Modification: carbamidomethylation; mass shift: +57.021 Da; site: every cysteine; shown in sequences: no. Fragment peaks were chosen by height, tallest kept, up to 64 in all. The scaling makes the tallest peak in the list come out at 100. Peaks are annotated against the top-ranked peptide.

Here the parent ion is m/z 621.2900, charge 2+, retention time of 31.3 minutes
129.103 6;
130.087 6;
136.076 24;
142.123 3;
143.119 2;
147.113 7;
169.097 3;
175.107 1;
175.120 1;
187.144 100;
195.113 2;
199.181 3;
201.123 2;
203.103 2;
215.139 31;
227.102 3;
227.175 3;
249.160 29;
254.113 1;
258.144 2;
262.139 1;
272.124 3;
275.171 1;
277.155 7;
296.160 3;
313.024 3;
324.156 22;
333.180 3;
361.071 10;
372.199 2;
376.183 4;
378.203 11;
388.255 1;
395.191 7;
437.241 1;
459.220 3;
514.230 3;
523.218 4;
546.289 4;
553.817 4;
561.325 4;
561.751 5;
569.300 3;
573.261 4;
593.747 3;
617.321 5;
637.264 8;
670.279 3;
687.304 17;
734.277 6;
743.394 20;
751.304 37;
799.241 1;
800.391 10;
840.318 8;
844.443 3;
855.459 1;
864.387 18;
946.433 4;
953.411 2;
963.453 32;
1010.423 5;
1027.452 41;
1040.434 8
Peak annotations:
147.113,y(1)
262.139,y(2)
376.183,y(3)
523.218,y(4)
637.264,y(5)
751.304,y(6)
864.387,y(7)
1027.452,y(8)
514.230,y(8)++
215.139,b(2)
378.203,b(3)
129.103,y(1)-H2O
130.087,y(1)-NH3
459.220,y(4)-CH4SO
573.261,y(5)-CH4SO
687.304,y(6)-CH4SO
734.277,y(6)-NH3
800.391,y(7)-CH4SO
963.453,y(8)-CH4SO
1010.423,y(8)-NH3
187.144,a(2)
249.160,int. IY-CO
277.155,int. IY
136.076,imm Y
ID: TIYINNM[+15.9949]NDK
Assignment confidence: 90%
Modified residues: oxidation on M7 | Formula: C52H84N14O19S | Matched intensity: 72% | Backbone bonds with an ion: 8 of 9 | Protein: U2 small nuclear ribonucleoprotein B'' (SNRPB2, P08579) | Organism: Homo sapiens

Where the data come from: Sample from Homo sapiens. The fragmentation method was HCD.